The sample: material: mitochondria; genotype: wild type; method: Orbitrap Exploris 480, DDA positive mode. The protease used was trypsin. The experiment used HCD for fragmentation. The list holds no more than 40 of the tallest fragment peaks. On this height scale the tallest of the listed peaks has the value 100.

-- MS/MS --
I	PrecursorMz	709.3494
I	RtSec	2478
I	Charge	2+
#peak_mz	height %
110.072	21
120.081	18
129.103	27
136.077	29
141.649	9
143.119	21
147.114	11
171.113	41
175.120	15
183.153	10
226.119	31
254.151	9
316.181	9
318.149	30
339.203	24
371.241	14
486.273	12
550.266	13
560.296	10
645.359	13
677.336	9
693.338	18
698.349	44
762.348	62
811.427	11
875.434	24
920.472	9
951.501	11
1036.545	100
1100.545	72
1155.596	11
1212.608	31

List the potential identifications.
GLM(ox)PQLPDDIM(ox)R
Certainty: 99%

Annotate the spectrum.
{"143.119": "a2", "171.113": "b2", "175.120": "y1", "254.151": "b3-CH4SO", "318.149": "b3", "339.203": "internal PQL", "371.241": "y3-CH4SO", "550.266": "y4", "698.349": "y6-CH4SO", "762.348": "y6", "875.434": "y7", "1036.545": "y9-CH4SO", "1100.545": "y9"}

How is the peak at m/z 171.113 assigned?
Peak m/z 171.113 -> b2: the first 2 residues (GL), charge 1+.

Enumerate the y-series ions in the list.
y1, y4, y6, y7 and y9.